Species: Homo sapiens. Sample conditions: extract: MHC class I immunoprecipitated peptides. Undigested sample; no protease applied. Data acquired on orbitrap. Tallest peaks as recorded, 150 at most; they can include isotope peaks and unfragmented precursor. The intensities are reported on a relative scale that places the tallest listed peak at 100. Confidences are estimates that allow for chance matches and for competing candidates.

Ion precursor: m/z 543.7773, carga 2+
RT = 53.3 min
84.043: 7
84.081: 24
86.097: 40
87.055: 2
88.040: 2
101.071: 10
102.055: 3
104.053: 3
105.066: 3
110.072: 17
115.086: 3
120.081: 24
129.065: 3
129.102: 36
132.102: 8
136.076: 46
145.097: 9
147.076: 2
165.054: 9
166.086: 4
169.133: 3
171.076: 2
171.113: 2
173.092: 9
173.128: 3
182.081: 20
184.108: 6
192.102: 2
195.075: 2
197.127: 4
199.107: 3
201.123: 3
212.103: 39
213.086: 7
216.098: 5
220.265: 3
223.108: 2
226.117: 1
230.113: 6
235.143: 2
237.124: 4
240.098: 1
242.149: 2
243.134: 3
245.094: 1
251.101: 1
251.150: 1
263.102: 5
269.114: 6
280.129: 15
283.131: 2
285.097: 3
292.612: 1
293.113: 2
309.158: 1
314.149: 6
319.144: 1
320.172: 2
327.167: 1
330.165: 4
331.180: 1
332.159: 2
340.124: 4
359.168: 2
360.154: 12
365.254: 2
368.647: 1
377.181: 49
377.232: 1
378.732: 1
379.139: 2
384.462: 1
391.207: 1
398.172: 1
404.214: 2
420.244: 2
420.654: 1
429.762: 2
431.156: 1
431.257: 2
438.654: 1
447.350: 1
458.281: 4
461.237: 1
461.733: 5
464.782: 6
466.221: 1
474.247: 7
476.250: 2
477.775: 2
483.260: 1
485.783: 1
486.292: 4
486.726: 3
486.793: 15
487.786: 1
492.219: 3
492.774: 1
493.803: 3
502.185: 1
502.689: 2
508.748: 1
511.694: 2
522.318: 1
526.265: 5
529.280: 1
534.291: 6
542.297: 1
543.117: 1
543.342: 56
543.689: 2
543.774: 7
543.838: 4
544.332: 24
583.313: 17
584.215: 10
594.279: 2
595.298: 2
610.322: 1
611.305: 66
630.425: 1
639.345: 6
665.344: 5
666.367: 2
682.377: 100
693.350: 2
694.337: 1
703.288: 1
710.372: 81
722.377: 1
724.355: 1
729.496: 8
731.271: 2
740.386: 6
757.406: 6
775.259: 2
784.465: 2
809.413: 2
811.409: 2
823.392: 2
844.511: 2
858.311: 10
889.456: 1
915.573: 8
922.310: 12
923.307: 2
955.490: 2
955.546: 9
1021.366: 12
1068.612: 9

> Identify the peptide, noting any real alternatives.
RYPGHVPNF
Chance of being right: 99%

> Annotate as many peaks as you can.
682.377 -> a6, 710.372 -> b6, 611.305 -> b5, 377.181 -> y3, 136.076 -> immonium Y, 120.081 -> immonium F, 110.072 -> immonium H, 583.313 -> a5, 280.129 -> y2, 360.154 -> y3-NH3, 543.774 -> parent^2, 474.247 -> b4, 263.102 -> y2-NH3, 166.086 -> y1, 594.279 -> b5-NH3, 693.350 -> b6-NH3, 404.214 -> b7^2, 476.250 -> y4, 359.168 -> y3-H2O, 320.172 -> b2, 87.055 -> immonium N, 461.237 -> b8^2, 391.207 -> internal PGHV